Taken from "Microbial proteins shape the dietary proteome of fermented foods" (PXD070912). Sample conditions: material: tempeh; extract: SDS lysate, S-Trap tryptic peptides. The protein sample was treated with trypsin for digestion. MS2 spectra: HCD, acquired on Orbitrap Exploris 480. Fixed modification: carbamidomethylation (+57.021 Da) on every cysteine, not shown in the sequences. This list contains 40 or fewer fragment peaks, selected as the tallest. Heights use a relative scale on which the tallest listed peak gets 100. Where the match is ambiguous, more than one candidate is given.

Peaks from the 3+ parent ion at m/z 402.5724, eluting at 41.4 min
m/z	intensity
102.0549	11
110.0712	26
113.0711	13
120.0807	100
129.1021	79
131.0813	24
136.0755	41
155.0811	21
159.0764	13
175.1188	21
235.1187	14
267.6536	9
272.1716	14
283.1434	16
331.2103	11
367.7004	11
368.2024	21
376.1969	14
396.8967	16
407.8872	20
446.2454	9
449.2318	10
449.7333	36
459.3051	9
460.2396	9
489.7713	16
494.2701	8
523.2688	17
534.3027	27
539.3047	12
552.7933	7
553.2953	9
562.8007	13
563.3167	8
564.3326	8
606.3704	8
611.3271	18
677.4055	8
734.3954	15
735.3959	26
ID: KVSDVAFKVGR
P(correct): 99%
Modifications: none
Chemical formula: C54H92N16O15
Monoisotopic mass: 1204.6928 Da
Precursor error: +2.1 ppm
Bonds covered: 7 of 10
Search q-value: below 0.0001
Measured neutral mass: 1204.695 Da
Fragment matches:
- 120.0807: F immonium
- 175.1188: y1
- 331.2103: y3
- 396.8967: precursor-NH3 3+
- 459.3051: y4
- 489.7713: y9 2+
- 539.3047: y10 2+
- 606.3704: y5
- 677.4055: y6